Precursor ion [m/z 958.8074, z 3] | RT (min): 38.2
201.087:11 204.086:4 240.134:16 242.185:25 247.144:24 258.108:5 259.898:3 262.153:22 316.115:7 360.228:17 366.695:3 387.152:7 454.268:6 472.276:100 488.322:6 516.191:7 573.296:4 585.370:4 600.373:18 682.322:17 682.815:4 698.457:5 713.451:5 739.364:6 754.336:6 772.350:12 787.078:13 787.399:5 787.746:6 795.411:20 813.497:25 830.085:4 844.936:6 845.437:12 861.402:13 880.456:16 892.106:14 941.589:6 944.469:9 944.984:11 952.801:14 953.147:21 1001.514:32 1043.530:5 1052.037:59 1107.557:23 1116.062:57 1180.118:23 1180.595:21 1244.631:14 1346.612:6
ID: AEGEEKQTNQAVLISMQRPGSQTESR, very strong, 99%
PTMs: none
Precursor error: +2.3 ppm
Explained intensity: 56%
Protein: Uncharacterized protein (DPMN_108715, A0A9D4K9F4)
Taxon: Dreissena polymorpha
Explained peaks: 1052.04 is y19(2+) | 1116.06 is y20(2+) | 1001.51 is y18(2+) | 1107.56 is y20-NH3(2+) | 1180.12 is y21(2+) | 262.15 is y2 | 953.15 is prec-NH3(3+) | 795.41 is y14(2+) | 682.32 is y12(2+) | 880.46 is y16(2+) | 892.11 is y24(3+) | 952.80 is prec-H2O(3+) | 1244.63 is y22(2+) | 861.40 is y8 | 772.35 is b7 | 845.44 is y15(2+) M+1 | 201.09 is b2 | 516.19 is b5 | 316.12 is int EGE | 387.15 is b4 | 844.94 is y15(2+) | 754.34 is b7-H2O | 1346.61 is y12-NH3 | 258.11 is b3 | 1043.53 is y19-NH3(2+) | 573.30 is y10(2+)

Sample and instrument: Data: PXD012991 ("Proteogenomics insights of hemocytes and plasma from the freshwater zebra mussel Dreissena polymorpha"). The sample derives from Dreissena polymorpha. Digestion of the proteins employed trypsin. Analysis was carried out on Q Exactive.